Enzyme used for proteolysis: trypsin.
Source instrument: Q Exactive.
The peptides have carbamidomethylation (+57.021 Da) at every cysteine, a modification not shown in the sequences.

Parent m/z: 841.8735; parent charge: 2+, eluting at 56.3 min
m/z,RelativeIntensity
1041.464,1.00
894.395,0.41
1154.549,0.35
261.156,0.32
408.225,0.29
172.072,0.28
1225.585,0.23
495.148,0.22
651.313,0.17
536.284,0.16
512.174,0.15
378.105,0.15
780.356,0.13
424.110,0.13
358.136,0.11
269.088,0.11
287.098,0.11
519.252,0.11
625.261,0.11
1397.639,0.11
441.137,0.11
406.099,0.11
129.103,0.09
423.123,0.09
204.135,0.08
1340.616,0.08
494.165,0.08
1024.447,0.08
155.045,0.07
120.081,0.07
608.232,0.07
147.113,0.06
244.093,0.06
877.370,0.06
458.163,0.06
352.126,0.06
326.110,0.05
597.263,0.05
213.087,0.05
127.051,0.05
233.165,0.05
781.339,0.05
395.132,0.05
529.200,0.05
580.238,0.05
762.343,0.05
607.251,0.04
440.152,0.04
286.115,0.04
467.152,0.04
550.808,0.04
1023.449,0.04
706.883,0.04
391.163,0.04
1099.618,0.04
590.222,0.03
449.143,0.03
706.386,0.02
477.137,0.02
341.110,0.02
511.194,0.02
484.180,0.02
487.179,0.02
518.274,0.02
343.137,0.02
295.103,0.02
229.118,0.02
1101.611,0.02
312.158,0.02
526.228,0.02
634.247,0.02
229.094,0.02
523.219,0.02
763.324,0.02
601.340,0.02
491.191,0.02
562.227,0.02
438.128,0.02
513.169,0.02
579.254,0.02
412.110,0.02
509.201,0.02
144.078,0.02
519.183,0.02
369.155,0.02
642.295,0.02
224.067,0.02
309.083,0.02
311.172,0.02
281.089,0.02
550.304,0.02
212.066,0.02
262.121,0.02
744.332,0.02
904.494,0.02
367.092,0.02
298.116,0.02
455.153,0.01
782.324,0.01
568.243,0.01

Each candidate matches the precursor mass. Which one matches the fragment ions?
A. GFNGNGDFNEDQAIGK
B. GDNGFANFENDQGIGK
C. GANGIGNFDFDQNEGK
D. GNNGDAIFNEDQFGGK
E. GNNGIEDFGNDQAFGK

Answer D: GNNGDAIFNEDQFGGK. b and y ions that find a matching peak: 2 for A, 5 for B, 3 for C, 18 for D and 8 for E.

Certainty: near certain
Peak identities: 120.081: imm F, 129.103: y1-H2O, 144.078: a2, 147.113: y1, 155.045: b2-NH3, 172.072: b2, 204.135: y2, 229.094: NN internal, 244.093: NE internal, 261.156: y3, 262.121: FN internal, 269.088: b3-NH3, 286.115: b3, 287.098: NGD internal, 326.110: b4-NH3, 343.137: b4, 358.136: NGDA internal, 391.163: FNE internal, 408.225: y4, 440.152: b5-H2O, 441.137: b5-NH3, 458.163: b5, 487.179: NEDQ internal, 511.194: b6-H2O, 512.174: b6-NH3, 519.252: y5-NH3, 529.200: b6, 536.284: y5, 625.261: b7-NH3, 651.313: y6, 762.343: y7-H2O, 763.324: y7-NH3, 780.356: y7, 877.370: y8-NH3, 894.395: y8, 1023.449: y9-H2O, 1024.447: y9-NH3, 1041.464: y9, 1154.549: y10, 1225.585: y11, 1340.616: y12, 1397.639: y13